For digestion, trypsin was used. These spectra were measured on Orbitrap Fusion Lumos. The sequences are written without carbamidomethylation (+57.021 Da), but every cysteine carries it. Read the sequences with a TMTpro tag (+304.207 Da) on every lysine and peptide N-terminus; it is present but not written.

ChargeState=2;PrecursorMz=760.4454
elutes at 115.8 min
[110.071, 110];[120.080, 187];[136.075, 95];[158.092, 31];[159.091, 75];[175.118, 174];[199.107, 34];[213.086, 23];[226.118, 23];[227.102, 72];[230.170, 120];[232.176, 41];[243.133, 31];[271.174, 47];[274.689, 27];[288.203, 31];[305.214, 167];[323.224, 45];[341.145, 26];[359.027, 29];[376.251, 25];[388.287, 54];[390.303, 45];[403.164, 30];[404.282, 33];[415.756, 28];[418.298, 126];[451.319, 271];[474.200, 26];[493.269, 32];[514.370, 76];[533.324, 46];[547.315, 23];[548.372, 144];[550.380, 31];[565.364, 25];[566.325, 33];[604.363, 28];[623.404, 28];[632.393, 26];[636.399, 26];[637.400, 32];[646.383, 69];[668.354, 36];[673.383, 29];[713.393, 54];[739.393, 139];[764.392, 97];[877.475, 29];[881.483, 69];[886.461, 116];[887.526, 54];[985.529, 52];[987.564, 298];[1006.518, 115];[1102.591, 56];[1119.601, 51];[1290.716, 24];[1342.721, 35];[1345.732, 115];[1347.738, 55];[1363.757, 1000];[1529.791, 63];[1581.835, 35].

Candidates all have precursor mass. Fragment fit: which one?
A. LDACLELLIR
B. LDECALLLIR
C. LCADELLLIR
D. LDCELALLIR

Choice A (LDACLELLIR). Matched b and y ions: 12 for A, 9 for B, 8 for C and 9 for D.

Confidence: 99%
Fragment assignments: y1-NH3 = 158.092; y1 = 175.118; y2-NH3 = 271.174; y2 = 288.203; tag ion = 305.214; a1 = 390.303; int CLE = 403.164; b1 = 418.298; int ACLE = 474.200; y4 = 514.370; b2 = 533.324; b3 = 604.363; b4 = 764.392; b5 = 877.475; y8 = 987.564; b6 = 1006.518; y9 = 1102.591; b7 = 1119.601